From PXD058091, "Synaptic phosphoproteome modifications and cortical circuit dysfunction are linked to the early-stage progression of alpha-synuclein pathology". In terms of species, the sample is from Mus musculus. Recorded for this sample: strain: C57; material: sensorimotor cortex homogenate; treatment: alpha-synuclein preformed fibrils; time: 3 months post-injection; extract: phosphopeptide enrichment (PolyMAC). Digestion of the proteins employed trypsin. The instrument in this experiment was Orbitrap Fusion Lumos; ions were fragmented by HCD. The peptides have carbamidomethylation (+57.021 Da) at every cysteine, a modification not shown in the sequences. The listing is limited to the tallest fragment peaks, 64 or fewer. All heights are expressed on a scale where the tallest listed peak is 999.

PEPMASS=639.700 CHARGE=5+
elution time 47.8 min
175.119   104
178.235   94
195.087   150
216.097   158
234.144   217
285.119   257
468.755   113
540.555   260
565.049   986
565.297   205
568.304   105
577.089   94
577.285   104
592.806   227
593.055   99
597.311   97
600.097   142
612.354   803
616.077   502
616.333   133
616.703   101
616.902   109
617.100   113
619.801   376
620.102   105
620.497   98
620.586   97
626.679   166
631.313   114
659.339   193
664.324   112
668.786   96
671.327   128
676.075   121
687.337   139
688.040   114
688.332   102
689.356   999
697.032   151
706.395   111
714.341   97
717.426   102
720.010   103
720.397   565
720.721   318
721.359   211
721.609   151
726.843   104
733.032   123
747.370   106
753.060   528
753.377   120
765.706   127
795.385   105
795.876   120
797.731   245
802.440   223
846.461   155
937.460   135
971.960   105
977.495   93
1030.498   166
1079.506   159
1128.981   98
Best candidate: TNS[+79.9663]IGHNPPHWGAERPFYNHLGGNQVSK
Conf.: 85%
PTMs: phosphorylation on S3; Backbone bonds with an ion: 8 of 27; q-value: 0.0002; From protein: Adenylate cyclase type 5 (Adcy5, P84309); Residues: 665-692; Neutral mass: 3193.464 Da; Order not fixed by the main ion series: T1-N2, S3-N7, G12-H20, G22-V26, S27-K28
Peak labels:
b2: 216.097
y2: 234.144
b3-H3PO4: 285.119
p-H3PO4^5+: 620.102
y18^3+: 687.337
y7: 689.356
y19^3+: 733.032
y21^3+: 797.731
y8: 802.440
y17^2+: 937.460
y18^2+: 1030.498
b19-H3PO4^2+: 1079.506